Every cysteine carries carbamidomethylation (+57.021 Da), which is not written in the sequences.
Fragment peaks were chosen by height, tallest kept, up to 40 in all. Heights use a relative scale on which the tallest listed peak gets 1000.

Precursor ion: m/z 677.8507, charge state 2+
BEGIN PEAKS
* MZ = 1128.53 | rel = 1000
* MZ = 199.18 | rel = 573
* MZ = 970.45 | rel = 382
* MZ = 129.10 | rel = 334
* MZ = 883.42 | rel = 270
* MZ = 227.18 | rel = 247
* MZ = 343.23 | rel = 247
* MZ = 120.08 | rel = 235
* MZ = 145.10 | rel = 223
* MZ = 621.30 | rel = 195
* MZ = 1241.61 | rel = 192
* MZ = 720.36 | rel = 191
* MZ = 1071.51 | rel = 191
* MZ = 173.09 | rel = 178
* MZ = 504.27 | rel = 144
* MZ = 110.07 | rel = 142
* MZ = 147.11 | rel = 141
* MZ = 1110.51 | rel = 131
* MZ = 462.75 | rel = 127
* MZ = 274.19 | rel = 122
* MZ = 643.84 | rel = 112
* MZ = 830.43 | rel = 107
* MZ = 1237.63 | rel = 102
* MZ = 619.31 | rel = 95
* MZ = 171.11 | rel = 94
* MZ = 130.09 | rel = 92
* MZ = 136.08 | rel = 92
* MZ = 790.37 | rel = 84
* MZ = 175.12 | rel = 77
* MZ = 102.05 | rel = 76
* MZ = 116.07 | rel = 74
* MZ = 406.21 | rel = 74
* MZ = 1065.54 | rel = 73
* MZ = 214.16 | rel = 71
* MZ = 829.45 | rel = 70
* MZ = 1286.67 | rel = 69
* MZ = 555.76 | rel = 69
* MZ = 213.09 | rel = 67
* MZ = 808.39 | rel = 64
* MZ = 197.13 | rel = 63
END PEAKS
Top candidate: ILGTSYVM(+31.99)DPVK
Chance of being right: 90%
Formula: C60H99N13O20S | Calculated mass: 1353.6850 Da | Share of listed intensity explained: 66% | Cleavages seen: 9 of 11 | Neutral mass: 1353.687 Da | Stretches of unproven order: M8-D9, P10-V11
Identified fragments: [(129.10, "y1-H2O"), (130.09, "y1-NH3"), (136.08, "imm Y"), (147.11, "y1"), (171.11, "internal-LG"), (197.13, "internal-PV"), (199.18, "a2"), (213.09, "internal-DP"), (227.18, "b2"), (343.23, "y3"), (555.76, "y10-H2O²⁺"), (621.30, "y5"), (720.36, "y6"), (883.42, "y7"), (970.45, "y8"), (1071.51, "y9"), (1110.51, "y10-H2O"), (1128.53, "y10"), (1241.61, "y11")]

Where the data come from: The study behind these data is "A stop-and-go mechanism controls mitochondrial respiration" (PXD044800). Biological source: Saccharomyces cerevisiae. Protein digestion was performed with trypsin. The mass spectrometer used for acquisition was Orbitrap Exploris 480.